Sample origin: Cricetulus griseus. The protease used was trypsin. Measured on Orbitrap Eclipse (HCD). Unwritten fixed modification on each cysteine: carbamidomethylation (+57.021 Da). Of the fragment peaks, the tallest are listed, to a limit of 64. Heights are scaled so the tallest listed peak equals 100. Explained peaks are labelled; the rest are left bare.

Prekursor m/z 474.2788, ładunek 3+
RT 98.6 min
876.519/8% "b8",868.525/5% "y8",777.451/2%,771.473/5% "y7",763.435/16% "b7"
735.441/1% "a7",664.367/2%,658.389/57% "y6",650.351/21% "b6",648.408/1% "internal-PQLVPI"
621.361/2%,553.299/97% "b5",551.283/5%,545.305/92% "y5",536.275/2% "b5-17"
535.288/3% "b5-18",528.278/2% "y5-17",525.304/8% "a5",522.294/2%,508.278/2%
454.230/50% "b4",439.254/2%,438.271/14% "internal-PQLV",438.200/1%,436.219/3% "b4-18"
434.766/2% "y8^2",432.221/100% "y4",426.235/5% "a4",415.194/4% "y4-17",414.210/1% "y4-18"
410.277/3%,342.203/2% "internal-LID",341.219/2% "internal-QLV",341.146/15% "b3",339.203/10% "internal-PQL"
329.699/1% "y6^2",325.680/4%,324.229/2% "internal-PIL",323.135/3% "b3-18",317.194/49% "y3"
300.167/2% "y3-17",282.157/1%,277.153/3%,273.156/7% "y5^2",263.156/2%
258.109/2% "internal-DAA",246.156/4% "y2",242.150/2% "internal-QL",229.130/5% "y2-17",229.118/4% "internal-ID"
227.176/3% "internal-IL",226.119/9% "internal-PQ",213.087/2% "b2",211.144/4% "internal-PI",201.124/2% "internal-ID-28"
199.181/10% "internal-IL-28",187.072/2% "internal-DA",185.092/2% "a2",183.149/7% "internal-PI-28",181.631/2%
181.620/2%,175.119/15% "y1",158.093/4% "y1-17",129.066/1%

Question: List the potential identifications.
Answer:
1. DPQLVPILIDAAR | 0.99

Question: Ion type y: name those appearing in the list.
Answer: y1, y2, y3, y4, y5, y6, y7 and y8.

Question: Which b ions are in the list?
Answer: b2, b3, b4, b5, b6, b7 and b8.